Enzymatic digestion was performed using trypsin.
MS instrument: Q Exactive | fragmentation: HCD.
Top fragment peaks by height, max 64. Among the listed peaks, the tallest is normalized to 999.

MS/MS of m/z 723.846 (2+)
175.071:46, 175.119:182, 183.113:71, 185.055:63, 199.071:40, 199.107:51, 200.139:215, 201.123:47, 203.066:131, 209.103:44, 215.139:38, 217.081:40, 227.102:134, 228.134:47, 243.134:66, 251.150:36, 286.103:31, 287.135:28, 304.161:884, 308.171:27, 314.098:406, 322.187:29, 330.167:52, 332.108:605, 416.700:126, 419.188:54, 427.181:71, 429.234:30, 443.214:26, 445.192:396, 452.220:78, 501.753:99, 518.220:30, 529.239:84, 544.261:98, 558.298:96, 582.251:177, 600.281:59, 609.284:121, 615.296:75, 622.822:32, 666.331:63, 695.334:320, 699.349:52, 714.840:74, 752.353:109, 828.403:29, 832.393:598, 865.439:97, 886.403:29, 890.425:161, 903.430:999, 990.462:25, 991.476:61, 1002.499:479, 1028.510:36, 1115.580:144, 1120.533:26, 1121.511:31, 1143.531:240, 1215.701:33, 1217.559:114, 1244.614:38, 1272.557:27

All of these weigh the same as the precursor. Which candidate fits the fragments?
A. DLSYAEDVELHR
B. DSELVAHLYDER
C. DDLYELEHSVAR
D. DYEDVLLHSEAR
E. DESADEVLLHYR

DSELVAHLYDER, option B.

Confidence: secure
Ions assigned:
a2 175.071
y1 175.119
b2-H2O 185.055
internal SE-H2O 199.071
b2 203.066
internal AH 209.103
internal EL-CO 215.139
internal SE 217.081
internal EL 243.134
internal HL 251.150
y2-NH3 287.135
y2 304.161
internal VAH 308.171
b3-H2O 314.098
internal AHL 322.187
internal SEL 330.167
b3 332.108
y6(2+) 416.700
y3 419.188
b4-H2O 427.181
internal SELV 429.234
y7-H2O(2+) 443.214
b4 445.192
y7(2+) 452.220
y8(2+) 501.753
internal HLYD 529.239
b5 544.261
y9(2+) 558.298
y4 582.251
b6 615.296
y10(2+) 622.822
y11(2+) 666.331
y5 695.334
prec-H2O(2+) 714.840
b7 752.353
y6 832.393
b8 865.439
y7-NH3 886.403
y7 903.430
y8 1002.499
b9 1028.510
y9 1115.580
b10 1143.531
y10 1244.614